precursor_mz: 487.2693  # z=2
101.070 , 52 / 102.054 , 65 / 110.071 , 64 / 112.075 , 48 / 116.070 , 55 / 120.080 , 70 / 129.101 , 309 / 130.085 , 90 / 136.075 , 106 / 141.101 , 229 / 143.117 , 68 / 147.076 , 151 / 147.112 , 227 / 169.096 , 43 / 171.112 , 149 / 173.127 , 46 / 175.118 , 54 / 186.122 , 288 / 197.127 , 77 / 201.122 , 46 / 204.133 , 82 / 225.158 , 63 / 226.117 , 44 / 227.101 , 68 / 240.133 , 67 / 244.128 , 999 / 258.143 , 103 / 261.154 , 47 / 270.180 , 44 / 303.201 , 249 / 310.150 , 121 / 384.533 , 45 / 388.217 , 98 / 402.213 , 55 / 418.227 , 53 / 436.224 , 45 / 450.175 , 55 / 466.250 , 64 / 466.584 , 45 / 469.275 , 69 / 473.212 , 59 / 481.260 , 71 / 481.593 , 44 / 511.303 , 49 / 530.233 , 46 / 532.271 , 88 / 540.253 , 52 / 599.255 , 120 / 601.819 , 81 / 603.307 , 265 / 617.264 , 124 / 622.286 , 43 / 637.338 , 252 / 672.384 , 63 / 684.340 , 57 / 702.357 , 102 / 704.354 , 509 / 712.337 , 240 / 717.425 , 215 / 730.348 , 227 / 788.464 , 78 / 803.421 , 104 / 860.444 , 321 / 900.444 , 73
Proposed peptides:
1. LGVTAND[Carbamidomethyl]VK	very weak, 30%
2. other	moderate, 70%
Annotation:
147.11	y1 +K
418.23	y3 +D[Carbamidomethyl]V
532.27	y4 +N
603.31	y5 +A
704.35	y6 +T
803.42	y7 +V
402.21	y7²⁺
860.44	y8 +G
171.11	b2 +LG
270.18	b3 +V
129.10	y1-H2O
130.09	y1-NH3
143.12	a2
240.13	internal GVT-H2O
258.14	internal GVT

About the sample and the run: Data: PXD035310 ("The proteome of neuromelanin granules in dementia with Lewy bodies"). The material is from Homo sapiens. The protease here was trypsin. Instrument used: Orbitrap Fusion Lumos. Fragmentation used: HCD.